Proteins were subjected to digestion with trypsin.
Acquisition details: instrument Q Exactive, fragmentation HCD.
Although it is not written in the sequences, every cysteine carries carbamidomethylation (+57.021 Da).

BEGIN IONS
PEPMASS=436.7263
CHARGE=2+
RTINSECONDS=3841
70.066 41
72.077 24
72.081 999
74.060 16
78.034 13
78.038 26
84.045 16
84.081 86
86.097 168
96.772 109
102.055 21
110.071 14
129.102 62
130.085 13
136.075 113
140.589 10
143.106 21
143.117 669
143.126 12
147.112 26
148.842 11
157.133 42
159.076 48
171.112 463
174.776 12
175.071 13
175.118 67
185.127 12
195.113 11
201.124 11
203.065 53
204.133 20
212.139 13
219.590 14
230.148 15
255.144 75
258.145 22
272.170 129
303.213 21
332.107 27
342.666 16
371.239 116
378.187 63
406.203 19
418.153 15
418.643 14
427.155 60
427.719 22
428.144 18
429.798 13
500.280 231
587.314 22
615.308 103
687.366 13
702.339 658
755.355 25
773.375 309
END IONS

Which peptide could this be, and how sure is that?
1. VASDVEPR, firm, 98%

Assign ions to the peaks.
imm P (70.066) | imm V (72.081) | imm E-H2O (84.045) | imm E (102.055) | a2 (143.117) | internal AS (159.076) | b2 (171.112) | internal SD-CO (175.071) | y1 (175.118) | internal SD (203.065) | a3 (230.148) | y2-NH3 (255.144) | b3 (258.145) | y2 (272.170) | y6-H2O^2 (342.666) | y7-H2O^2 (378.187) | parent-H2O^2 (427.719) | y4 (500.280) | y5 (615.308) | y6 (702.339) | y7 (773.375)

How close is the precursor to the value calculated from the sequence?
The calculated value is m/z 436.7272, and the resulting error is -2.2 ppm.

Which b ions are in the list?
b2 and b3.

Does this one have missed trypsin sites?
No, none.